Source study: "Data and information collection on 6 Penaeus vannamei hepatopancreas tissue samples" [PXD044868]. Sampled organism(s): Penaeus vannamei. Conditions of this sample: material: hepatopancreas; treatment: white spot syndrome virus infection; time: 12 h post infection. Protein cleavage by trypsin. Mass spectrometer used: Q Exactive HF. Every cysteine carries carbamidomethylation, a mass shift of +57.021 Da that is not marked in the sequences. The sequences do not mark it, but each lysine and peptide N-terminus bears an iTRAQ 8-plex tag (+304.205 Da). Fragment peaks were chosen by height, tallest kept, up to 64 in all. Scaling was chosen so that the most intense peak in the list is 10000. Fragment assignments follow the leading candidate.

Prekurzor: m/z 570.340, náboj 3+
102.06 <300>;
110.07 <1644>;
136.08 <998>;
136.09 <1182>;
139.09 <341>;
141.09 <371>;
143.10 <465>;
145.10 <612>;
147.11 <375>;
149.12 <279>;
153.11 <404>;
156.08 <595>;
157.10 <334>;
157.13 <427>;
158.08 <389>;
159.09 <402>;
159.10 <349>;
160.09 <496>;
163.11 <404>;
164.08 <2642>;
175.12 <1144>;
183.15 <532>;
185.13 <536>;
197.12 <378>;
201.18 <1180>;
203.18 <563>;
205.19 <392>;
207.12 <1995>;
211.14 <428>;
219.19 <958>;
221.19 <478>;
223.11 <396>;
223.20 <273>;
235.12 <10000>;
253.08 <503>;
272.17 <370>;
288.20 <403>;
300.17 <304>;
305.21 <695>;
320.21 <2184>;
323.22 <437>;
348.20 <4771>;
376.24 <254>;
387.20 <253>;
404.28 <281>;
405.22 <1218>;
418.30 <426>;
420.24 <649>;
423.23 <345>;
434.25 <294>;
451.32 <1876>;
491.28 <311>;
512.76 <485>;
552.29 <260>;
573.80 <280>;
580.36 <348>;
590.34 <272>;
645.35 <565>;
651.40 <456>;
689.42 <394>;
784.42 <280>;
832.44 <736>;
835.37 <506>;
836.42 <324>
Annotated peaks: [(451.32, "y1"), (580.36, "y2"), (651.40, "y3"), (832.44, "b6"), (102.06, "imm. E")]
Shortlist: {"GALDGNLLAEK": "90%"}
PTMs: only the fixed ones
Formula: C61[13C]14H129N19[15N]2O23
Matched intensity: 7%
Bonds covered: 4 of 10
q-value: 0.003
From protein: TIP41-like protein (C7M84_007749, A0A3R7PFR9)
Protein's organism: Penaeus vannamei
Neutral mass: 1707.998 Da